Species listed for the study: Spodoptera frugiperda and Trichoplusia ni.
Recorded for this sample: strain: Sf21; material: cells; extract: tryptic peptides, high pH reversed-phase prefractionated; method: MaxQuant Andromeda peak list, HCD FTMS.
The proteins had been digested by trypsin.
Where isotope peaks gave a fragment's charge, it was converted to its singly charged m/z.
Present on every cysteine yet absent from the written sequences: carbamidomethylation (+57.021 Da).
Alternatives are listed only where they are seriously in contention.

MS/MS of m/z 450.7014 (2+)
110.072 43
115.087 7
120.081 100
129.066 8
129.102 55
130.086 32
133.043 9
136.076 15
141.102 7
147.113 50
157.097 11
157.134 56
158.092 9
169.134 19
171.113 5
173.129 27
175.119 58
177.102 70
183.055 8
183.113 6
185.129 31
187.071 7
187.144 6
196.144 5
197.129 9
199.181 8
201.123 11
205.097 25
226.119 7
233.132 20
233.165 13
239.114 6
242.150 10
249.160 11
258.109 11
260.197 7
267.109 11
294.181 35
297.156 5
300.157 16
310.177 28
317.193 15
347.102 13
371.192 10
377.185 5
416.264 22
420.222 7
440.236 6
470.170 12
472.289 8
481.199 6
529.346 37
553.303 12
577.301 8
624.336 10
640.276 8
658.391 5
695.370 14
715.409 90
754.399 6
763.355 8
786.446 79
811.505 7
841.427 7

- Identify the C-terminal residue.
  Lysine [K].

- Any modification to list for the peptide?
  Yes. Reportable: oxidation on M1.

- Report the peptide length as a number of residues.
  Residue count: 7.

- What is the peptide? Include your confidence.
  M[Oxidation]LCADFK
Confidence in the match: fairly confident
Competing matches: none found

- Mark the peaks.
  147.113 is y1; 294.181 is y2; 640.276 is y5; 377.185 is y6^2+; 129.102 is y1-18; 130.086 is y1-17; 197.129 is b2-64; 233.132 is a2; 120.081 is immonium F; 133.043 is immonium C(cam)

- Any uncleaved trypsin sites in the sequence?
  Zero.

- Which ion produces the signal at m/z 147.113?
  The peak at m/z 147.113 is y1: the last residue (K), charge 1+.

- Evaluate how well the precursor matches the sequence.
  Theoretical m/z 450.7013; mass error +0.2 ppm.

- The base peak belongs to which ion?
  Assignment for m/z 120.081: immonium F, i.e. the immonium ion of phenylalanine.